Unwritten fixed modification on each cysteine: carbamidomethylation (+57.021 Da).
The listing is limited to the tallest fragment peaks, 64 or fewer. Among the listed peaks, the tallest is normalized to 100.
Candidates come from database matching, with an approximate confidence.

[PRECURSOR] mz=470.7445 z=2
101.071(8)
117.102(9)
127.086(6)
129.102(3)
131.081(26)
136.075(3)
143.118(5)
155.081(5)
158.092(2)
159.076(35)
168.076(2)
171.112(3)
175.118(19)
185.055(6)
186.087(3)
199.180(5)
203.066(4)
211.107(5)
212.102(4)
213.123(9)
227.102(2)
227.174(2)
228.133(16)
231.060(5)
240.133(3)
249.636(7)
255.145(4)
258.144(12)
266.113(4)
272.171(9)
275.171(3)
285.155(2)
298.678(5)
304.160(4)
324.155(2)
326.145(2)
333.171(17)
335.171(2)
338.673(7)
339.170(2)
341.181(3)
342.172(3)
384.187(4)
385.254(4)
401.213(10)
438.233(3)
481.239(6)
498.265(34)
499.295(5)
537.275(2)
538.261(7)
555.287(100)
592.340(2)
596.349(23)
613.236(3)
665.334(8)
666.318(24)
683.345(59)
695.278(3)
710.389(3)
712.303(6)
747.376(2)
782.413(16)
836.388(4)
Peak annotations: 101.071 is imm Q, 127.086 is int. GP-28, 131.081 is a2, 143.118 is int. AV-28, 155.081 is int. GP, 158.092 is y1-17, 159.076 is b2, 171.112 is int. AV, 175.118 is y1, 186.087 is int. QG, 227.102 is int. PE, 228.133 is int. VQ, 240.133 is b3-18, 249.636 is y4^2, 258.144 is b3, 285.155 is int. VQG, 304.160 is y2, 324.155 is int. PPE, 333.171 is y6-18^2, 384.187 is y3-17, 401.213 is y3, 481.239 is y4-17, 498.265 is y4, 537.275 is y5-18, 538.261 is y5-17, 555.287 is y5, 665.334 is y6-18, 666.318 is y6-17, 683.345 is y6, 782.413 is y7
Best match: SAVQGPPER, 0.99
PTMs: none
Calculated monoisotopic mass: 939.4774 Da
Precursor mass error: -3.1 ppm
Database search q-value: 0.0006
Observed mass: 939.474 Da
Order not fixed by the main ion series: S1-A2

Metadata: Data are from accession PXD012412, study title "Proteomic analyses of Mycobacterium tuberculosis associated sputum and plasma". Organisms in this study: Mycobacterium tuberculosis and Homo sapiens. Experimental condition: extract: FASP tryptic digest. Digestion enzyme: trypsin. The instrument was Q Exactive, and the fragmentation method was HCD.